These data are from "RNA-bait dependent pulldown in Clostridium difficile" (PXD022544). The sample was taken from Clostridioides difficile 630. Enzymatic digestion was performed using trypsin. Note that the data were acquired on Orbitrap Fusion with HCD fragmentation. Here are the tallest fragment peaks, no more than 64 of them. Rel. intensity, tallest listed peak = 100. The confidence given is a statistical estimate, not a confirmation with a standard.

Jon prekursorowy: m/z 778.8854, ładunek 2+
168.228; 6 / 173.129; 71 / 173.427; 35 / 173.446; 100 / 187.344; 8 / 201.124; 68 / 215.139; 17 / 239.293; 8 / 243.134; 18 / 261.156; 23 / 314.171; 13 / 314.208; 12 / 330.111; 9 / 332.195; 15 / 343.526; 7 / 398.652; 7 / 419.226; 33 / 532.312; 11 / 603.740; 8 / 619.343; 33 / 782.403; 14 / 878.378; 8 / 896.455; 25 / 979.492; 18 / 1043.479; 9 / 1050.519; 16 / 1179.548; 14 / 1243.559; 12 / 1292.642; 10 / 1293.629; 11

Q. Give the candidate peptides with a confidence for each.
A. TVIEAM[+15.9949]NYSLSAGGK - high, 99%

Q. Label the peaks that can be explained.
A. 261.156 is y3 +GGK, 332.195 is y4 +A, 419.226 is y5 +S, 532.312 is y6 +L, 619.343 is y7 +S, 782.403 is y8 +Y, 896.455 is y9 +N, 1043.479 is y10 +M[+15.9949], 1243.559 is y12 +EA, 201.124 is b2 +TV, 314.208 is b3 +I, 979.492 is y10-64, 1050.519 is y11-64, 173.129 is a2, 215.139 is int. IE-28, 243.134 is int. IE, 314.171 is int. IEA

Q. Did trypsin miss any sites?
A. Count: 0.

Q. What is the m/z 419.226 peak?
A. The m/z 419.226 peak is y5, meaning the last 5 residues (SAGGK), charge 1+.

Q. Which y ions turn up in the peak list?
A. y3, y4, y5, y6, y7, y8, y9, y10 and y12.